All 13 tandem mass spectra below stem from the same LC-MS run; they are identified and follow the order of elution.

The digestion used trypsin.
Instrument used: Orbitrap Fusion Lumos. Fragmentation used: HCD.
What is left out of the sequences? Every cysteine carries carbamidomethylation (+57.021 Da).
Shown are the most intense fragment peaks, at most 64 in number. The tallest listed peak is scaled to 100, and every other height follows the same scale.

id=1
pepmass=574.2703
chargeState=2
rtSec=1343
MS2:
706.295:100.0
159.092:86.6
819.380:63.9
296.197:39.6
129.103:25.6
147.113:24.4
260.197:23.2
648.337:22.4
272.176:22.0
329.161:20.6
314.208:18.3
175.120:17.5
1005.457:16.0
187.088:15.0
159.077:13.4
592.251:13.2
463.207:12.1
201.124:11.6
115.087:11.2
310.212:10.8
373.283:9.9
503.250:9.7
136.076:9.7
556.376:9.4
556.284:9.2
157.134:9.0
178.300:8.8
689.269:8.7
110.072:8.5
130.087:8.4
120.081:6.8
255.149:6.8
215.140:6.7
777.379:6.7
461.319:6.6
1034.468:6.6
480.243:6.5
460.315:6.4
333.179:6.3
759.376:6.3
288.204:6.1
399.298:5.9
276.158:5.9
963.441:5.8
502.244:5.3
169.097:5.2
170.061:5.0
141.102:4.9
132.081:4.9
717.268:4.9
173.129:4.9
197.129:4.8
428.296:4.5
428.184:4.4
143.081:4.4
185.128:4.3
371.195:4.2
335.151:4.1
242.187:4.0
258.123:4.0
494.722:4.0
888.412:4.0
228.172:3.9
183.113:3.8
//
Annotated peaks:
y1 +R: 175.120
y2 +C: 335.151
y3 +Q: 463.207
y4 +E: 592.251
y5 +N: 706.295
y6 +I: 819.380
y7 +W: 1005.457
b2 +AA: 143.081
b3 +W: 329.161
b5 +IN: 556.284
y5-NH3: 689.269
y7-NH3++: 494.722
a2: 115.087
internal-AW: 258.123
immonium W: 159.092
Top candidate: AAWINEQCR
Match probability: 99%
Lower-ranked matches: none in contention
Stretches of unproven order: none

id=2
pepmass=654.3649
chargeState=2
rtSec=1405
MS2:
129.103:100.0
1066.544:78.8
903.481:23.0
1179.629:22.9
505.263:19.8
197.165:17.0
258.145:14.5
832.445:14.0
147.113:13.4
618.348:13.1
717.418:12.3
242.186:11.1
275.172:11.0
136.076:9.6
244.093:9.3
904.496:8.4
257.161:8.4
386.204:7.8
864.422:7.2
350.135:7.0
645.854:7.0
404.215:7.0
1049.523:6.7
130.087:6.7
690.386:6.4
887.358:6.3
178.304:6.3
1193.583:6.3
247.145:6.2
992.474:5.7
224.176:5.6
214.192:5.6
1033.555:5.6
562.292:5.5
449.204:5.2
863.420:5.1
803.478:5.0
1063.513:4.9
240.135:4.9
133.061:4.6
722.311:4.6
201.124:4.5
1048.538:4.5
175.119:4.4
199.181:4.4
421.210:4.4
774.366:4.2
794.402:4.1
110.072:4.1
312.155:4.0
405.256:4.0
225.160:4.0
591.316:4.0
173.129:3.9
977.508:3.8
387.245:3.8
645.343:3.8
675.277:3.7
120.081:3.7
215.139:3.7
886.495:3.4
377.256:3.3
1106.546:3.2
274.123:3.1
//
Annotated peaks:
y1 +K: 147.113
y2 +Q: 275.172
y3 +E: 404.215
y4 +T: 505.263
y5 +L: 618.348
y6 +V: 717.418
y7 +D: 832.445
y8 +A: 903.481
y9 +Y: 1066.544
y10 +I: 1179.629
b2 +KI: 242.186
b5 +YAD: 591.316
b6 +V: 690.386
b9 +LTE: 1033.555
y1-H2O: 129.103
y1-NH3: 130.087
y2-H2O: 257.161
y2-NH3: 258.145
y3-H2O: 386.204
y9-H2O: 1048.538
y9-NH3: 1049.523
b2-H2O: 224.176
b2-NH3: 225.160
a2: 214.192
a3: 377.256
precursor-NH3++: 645.854
internal-LT: 215.139
internal-YAD: 350.135
internal-YADV: 449.204
immonium Y: 136.076
Top candidate: KIYADVLTEQK
Match probability: 99%
Lower-ranked matches: none in contention
Stretches of unproven order: none

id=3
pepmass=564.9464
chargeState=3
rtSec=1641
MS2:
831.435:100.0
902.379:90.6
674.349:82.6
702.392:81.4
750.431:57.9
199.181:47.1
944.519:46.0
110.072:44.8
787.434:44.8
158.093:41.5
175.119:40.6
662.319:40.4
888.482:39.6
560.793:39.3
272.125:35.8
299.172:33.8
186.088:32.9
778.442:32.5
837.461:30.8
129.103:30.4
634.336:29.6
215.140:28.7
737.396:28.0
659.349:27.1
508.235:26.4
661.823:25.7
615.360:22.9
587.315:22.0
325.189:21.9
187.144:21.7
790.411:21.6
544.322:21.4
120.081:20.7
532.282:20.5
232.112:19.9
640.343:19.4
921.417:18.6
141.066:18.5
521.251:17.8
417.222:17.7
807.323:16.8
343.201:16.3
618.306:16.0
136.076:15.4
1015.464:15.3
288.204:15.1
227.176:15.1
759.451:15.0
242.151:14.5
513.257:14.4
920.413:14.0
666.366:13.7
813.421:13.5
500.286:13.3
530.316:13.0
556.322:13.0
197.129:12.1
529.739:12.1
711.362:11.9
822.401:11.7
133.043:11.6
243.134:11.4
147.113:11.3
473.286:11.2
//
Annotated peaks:
y1 +R: 175.119
y2 +L: 288.204
y6: 750.431
y7 +S: 837.461
y9++ +PE: 532.282
y10++ +G: 560.793
y11++ +D: 618.306
y12++ +S: 661.823
y13++ +V: 711.362
b3 +GDV: 272.125
y1-NH3: 158.093
immonium H: 110.072
Top candidate: GDVVSDGPESPHDILR
Match probability: 99%
Lower-ranked matches: none in contention
Stretches of unproven order: G1-V3, P8-E9, P11-I14
Another precursor seems to contribute: GALTLSSPEVR/2 at m/z 565.32, with b3 242.151, b4 343.201, y4 500.286, y5 587.315, y6 674.349, y7 787.434, y8 888.482

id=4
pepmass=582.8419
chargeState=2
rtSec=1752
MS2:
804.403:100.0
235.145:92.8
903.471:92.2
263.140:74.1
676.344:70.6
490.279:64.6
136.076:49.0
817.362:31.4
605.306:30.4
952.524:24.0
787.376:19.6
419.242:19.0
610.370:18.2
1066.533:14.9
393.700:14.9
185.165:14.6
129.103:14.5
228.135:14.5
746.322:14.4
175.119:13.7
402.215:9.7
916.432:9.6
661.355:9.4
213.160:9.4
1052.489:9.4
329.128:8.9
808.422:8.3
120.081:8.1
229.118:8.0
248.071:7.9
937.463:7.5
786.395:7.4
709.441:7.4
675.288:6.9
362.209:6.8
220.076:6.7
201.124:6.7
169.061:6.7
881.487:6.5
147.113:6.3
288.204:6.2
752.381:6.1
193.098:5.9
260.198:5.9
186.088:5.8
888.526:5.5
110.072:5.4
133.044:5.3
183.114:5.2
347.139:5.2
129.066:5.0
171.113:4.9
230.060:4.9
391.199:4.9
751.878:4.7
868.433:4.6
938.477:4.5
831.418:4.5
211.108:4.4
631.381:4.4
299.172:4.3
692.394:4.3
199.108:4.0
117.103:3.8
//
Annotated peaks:
y1 +R: 175.119
y2 +L: 288.204
y5 +PPQ: 610.370
y6 +V: 709.441
y8 +GD: 881.487
y9 +A: 952.524
b2 +IV: 213.160
a2: 185.165
Top candidate: IVAGDVPPQLR
Match probability: 90%
Lower-ranked matches: none in contention
Stretches of unproven order: I1-V2, G4-D5, P7-Q9
Another precursor seems to contribute: VYVQADAPFR/2 at m/z 583.31, with b2 263.140, b3 362.209, y3 419.242, y4 490.279, y5 605.306, y6 676.344, y7 804.403, y8 903.471, y9 1066.533

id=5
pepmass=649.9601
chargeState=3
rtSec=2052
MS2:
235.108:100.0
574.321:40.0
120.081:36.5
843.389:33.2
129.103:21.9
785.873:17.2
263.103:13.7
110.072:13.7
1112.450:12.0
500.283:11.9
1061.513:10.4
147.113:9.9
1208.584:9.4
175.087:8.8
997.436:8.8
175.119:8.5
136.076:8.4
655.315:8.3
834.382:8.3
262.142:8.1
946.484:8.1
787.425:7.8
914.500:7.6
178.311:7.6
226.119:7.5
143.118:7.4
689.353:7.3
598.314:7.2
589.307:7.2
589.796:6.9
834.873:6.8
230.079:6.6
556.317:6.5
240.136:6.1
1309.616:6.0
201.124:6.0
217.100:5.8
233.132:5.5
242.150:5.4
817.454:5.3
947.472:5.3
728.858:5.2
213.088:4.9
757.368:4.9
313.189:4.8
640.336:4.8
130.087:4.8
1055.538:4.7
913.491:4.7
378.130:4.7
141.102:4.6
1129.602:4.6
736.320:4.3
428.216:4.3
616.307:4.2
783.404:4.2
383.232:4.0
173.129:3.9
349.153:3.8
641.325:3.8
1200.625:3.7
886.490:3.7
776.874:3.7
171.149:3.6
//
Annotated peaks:
y1 +K: 147.113
y2 +D: 262.142
y5 +PSK: 574.321
y6 +D: 689.353
y7 +K: 817.454
y8 +E: 946.484
y9 +D: 1061.513
y10 +F: 1208.584
y11 +T: 1309.616
y11++: 655.315
y12++ +F: 728.858
y13++ +G: 757.368
y14++ +G: 785.873
y15++ +D: 843.389
b2 +DF: 263.103
b3 +D: 378.130
y1-H2O: 129.103
y1-NH3: 130.087
y5-H2O: 556.317
y14-H2O++: 776.874
y15-H2O++: 834.382
b15-H2O++: 834.873
a2: 235.108
internal-DP: 213.088
internal-DGG: 230.079
internal-PSK: 313.189
internal-KDPS: 428.216
immonium F: 120.081
Top candidate: DFDGGFTFDEKDPSKDK
Match probability: 99%
Lower-ranked matches: none in contention
Stretches of unproven order: D1-F2, P13-K15

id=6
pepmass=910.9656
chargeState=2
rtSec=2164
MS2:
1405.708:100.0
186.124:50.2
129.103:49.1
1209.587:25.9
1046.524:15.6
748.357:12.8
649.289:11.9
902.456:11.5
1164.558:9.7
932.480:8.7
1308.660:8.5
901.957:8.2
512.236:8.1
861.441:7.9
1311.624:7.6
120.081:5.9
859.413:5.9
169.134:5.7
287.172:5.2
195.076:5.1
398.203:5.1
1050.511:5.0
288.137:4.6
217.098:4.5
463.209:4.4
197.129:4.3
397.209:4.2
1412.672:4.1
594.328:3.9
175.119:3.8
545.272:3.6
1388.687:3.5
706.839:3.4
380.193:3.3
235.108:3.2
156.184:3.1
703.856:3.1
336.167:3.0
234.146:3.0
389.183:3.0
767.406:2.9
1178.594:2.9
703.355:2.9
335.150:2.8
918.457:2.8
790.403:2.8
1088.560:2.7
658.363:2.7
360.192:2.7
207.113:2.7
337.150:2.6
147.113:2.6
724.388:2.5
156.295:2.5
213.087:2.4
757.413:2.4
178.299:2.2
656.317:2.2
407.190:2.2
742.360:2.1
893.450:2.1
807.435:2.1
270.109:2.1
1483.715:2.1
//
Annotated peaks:
y1 +R: 175.119
y2 +C: 335.150
y3 +Q: 463.209
y4 +W: 649.289
y5 +V: 748.357
y6 +I: 861.441
y7 +A: 932.480
y8 +N: 1046.524
y9 +Y: 1209.587
b6-H2O: 594.328
precursor-H2O++: 901.957
precursor-NH3++: 902.456
internal-TGK: 287.172
Top candidate: DTGKPIYNAIVWQCR
Match probability: 99%
Lower-ranked matches: none in contention
Stretches of unproven order: D1-I6

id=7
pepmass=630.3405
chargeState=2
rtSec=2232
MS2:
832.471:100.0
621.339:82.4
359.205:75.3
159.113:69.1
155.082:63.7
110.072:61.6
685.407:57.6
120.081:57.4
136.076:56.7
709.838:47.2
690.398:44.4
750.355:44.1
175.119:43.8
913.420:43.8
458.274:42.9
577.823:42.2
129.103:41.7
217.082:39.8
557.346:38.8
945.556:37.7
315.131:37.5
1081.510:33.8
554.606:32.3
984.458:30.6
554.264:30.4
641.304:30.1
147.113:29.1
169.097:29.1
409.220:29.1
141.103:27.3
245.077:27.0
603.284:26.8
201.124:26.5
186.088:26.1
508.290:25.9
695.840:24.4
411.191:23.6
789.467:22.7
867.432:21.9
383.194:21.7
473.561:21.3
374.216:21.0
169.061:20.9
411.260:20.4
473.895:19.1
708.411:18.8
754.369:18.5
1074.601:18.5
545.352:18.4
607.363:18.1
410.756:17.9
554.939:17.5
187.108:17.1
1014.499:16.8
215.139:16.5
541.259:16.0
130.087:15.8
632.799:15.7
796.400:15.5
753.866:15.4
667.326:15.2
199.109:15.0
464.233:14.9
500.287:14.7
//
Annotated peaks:
y1 +R: 175.119
y3 +PS: 359.205
y4 +V: 458.274
y5 +V: 557.346
y6 +Q: 685.407
y7 +F: 832.471
y8 +I: 945.556
y9 +E: 1074.601
b2 +QG: 186.088
b3 +E: 315.131
b2-NH3: 169.061
b4-NH3: 411.191
precursor-H2O++: 621.339
immonium F: 120.081
Top candidate: QGEIFQVVPSR
Match probability: 99%
Lower-ranked matches: none in contention
Stretches of unproven order: Q1-G2, P9-S10

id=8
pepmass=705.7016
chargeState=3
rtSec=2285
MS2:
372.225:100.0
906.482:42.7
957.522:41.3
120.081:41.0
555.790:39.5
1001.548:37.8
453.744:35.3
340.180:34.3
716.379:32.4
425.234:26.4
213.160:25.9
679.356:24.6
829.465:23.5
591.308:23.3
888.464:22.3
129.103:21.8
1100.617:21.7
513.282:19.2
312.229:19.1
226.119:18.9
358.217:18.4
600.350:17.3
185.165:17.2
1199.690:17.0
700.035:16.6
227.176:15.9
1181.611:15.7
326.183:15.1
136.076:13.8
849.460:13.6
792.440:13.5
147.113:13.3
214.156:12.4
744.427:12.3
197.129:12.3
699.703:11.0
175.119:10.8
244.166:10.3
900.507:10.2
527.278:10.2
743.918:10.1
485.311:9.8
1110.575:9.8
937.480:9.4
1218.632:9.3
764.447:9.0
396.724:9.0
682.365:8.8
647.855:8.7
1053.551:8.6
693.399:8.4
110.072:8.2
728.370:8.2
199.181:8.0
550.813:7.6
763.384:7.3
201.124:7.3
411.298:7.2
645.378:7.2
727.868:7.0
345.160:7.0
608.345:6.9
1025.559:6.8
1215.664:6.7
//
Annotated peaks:
y1 +R: 175.119
y5: 645.378
y6 +V: 744.427
y8 +EQ: 1001.548
y10 +TI: 1215.664
y10++: 608.345
y12++ +GL: 693.399
y13++ +T: 743.918
y16++ +EEE: 937.480
a2: 214.156
precursor-H2O+++: 699.703
precursor-NH3+++: 700.035
Top candidate: QIEEETGLTIEQVKDINR
Match probability: 90%
Lower-ranked matches: none in contention
Stretches of unproven order: Q1-I2, G7-L8, T9-I10, E11-Q12, K14-N17

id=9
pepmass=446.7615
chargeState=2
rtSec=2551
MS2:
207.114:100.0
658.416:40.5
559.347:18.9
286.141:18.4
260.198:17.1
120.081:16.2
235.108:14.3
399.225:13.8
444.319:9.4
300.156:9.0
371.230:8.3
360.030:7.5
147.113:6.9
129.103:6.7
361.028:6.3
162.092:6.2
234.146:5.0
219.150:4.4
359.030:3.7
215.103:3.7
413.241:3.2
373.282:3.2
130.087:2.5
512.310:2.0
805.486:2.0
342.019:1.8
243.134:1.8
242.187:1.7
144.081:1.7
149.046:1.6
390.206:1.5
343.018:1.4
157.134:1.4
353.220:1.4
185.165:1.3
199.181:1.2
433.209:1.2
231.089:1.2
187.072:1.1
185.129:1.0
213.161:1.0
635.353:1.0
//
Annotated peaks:
y1 +K: 147.113
y2 +I: 260.198
y3 +I: 373.282
y4 +A: 444.319
y5 +D: 559.347
y6 +V: 658.416
y7 +F: 805.486
b2 +SF: 235.108
y1-H2O: 129.103
y1-NH3: 130.087
y2-H2O: 242.187
a2: 207.114
internal-AI-CO: 157.134
internal-AI: 185.129
internal-DA: 187.072
internal-VD: 215.103
internal-VDA: 286.141
internal-DAI: 300.156
internal-VDAI: 399.225
internal-DAII: 413.241
internal-FVDA: 433.209
immonium F: 120.081
Top candidate: SFVDAIIK
Match probability: 99%
Lower-ranked matches: none in contention
Stretches of unproven order: none

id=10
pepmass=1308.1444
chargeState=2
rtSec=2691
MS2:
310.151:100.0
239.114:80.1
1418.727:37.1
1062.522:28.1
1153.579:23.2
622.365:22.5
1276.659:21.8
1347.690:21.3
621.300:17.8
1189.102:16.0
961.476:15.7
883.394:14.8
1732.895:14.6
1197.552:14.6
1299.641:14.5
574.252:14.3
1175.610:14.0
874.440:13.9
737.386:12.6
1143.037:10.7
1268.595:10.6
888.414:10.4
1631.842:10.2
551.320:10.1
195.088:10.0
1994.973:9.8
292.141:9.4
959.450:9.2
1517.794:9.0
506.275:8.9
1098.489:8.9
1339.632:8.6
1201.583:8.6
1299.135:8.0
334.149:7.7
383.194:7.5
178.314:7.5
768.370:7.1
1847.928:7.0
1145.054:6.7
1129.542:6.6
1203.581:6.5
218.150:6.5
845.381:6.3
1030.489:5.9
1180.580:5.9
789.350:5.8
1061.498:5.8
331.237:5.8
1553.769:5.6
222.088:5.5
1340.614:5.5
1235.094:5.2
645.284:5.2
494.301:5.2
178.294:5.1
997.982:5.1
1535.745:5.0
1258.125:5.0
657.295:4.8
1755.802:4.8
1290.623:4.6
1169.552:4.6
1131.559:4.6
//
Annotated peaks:
y2 +AK: 218.150
y3 +I: 331.237
y4 +Y: 494.301
y5 +G: 551.320
y6 +A: 622.365
y7 +D: 737.386
y8 +H: 874.440
y9 +S: 961.476
y10 +T: 1062.522
y11 +I: 1175.610
y12 +T: 1276.659
y13 +A: 1347.690
y14 +A: 1418.727
y15 +V: 1517.794
y16 +N: 1631.842
y17 +T: 1732.895
y18 +D: 1847.928
y19 +F: 1994.973
y22++ +PVD: 1153.579
y23++ +A: 1189.102
b2 +TH: 239.114
b3 +A: 310.151
b5 +PV: 506.275
b6 +D: 621.300
b7 +F: 768.370
b8 +D: 883.394
b10 +TN: 1098.489
b11 +V: 1197.552
b12 +A: 1268.595
b13 +A: 1339.632
b15 +TI: 1553.769
b21++: 1061.498
b22++ +Y: 1143.037
b24++ +IA: 1235.094
y22-NH3++: 1145.054
y23-NH3++: 1180.580
b3-H2O: 292.141
b15-H2O: 1535.745
precursor-H2O++: 1299.135
precursor-NH3++: 1299.641
internal-APVD: 383.194
internal-PVDFD: 574.252
Top candidate: THAPVDFDTNVAATITSHDAGYIAK
Match probability: 99%
Lower-ranked matches: none in contention
Stretches of unproven order: T1-H2, P4-V5

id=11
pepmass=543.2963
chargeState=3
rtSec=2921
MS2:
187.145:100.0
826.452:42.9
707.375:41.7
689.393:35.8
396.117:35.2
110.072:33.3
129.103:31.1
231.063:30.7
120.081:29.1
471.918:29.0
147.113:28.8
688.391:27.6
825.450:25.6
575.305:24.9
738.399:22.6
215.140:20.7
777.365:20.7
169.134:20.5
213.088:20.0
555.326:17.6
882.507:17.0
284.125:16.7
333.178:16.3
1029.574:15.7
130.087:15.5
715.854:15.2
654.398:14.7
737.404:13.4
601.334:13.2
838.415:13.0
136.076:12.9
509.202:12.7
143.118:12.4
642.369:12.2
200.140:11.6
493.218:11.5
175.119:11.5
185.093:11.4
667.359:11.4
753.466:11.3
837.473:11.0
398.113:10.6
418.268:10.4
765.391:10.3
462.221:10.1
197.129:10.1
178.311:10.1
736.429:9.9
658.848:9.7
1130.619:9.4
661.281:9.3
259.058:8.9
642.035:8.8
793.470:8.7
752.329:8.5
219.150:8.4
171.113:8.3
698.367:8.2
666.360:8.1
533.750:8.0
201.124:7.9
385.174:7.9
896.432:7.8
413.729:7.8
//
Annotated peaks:
y1 +K: 147.113
y4 +SLA: 418.268
y5 +H: 555.326
y6 +V: 654.398
y7 +V: 753.466
y8 +E: 882.507
y9 +F: 1029.574
y10 +T: 1130.619
y11++ +A: 601.334
y12++ +D: 658.848
y13++ +P: 707.375
y13+++: 471.918
b2 +TL: 215.140
y1-H2O: 129.103
y1-NH3: 130.087
y2-H2O: 200.140
y2-NH3: 201.124
y13-H2O++: 698.367
b2-H2O: 197.129
a2: 187.145
internal-PDA: 284.125
internal-PDAT: 385.174
internal-PDATFE: 661.281
immonium H: 110.072
immonium F: 120.081
Top candidate: TLPDATFEVVHSLAK
Match probability: 99%
Lower-ranked matches: none in contention
Stretches of unproven order: T1-L2, S12-A14

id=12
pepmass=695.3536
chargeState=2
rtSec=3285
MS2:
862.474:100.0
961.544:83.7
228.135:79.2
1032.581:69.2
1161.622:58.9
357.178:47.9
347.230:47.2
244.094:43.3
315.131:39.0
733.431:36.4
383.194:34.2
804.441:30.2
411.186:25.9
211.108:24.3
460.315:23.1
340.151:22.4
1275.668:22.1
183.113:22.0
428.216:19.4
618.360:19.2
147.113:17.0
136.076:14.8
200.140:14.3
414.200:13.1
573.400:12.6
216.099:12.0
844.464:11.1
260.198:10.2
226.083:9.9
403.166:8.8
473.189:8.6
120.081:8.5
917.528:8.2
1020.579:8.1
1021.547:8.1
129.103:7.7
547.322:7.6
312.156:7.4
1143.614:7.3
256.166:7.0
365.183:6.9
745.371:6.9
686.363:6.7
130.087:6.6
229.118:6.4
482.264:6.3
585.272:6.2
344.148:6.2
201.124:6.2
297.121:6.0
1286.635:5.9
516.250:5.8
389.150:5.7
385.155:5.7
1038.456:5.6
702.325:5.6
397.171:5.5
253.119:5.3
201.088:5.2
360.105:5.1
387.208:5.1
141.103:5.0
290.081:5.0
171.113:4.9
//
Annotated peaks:
y5: 547.322
y6 +A: 618.360
y7 +W: 804.441
y8 +L: 917.528
b2 +LD: 229.118
b3 +D: 344.148
b4 +E: 473.189
b2-H2O: 211.108
a2: 201.124
Top candidate: LDDELWATLSAR
Match probability: 90%
Lower-ranked matches: none in contention
Stretches of unproven order: L1-D2, T8-R12
Another precursor seems to contribute: INEAVECLLSLK/2 at m/z 694.88, with y1 147.113, b2 228.135, y2 260.198, y3 347.230, b3 357.178, b4 428.216, y4 460.315, y5 573.400, y6 733.431, y7 862.474, y8 961.544, y9 1032.581, y10 1161.622, y11 1275.668

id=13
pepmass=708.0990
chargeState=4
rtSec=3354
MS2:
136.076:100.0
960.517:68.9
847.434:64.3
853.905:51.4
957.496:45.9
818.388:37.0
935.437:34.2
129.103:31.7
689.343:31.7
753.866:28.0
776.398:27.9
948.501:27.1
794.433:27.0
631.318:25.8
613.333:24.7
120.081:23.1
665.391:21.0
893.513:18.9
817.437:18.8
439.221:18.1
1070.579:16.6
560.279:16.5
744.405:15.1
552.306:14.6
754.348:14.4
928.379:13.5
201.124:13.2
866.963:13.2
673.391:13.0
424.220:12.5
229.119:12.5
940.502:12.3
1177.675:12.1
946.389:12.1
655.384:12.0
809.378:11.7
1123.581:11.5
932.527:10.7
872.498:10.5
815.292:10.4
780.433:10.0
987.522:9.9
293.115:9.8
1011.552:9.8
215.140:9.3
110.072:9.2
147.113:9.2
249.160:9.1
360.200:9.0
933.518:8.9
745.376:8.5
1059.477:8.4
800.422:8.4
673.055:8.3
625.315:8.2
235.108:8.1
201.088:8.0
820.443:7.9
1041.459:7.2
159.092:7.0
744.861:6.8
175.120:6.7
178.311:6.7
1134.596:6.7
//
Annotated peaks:
y1 +R: 175.120
y3 +QG: 360.200
y5 +AE: 560.279
y6 +A: 631.318
y7 +L: 744.405
y8 +K: 872.498
y9 +D: 987.522
y10 +F: 1134.596
y11++ +D: 625.315
y13++ +GA: 689.343
y14++ +E: 753.866
y15++ +E: 818.388
y16++ +A: 853.905
y17++ +Y: 935.437
b5: 613.333
b6 +Y: 776.398
b7 +A: 847.434
b7++: 424.220
b8 +L: 960.517
b9 +Y: 1123.581
y14-H2O++: 744.861
y15-H2O++: 809.378
a8: 932.527
internal-AE: 201.088
internal-LD-CO: 201.124
internal-LD: 229.119
internal-YA: 235.108
immonium F: 120.081
immonium Y: 136.076
Top candidate: RLDEVYALYAEEGADFDKLAAEQGR
Match probability: 99%
Lower-ranked matches: none in contention
Stretches of unproven order: R1-V5, G13-A14, A21-E22, Q23-G24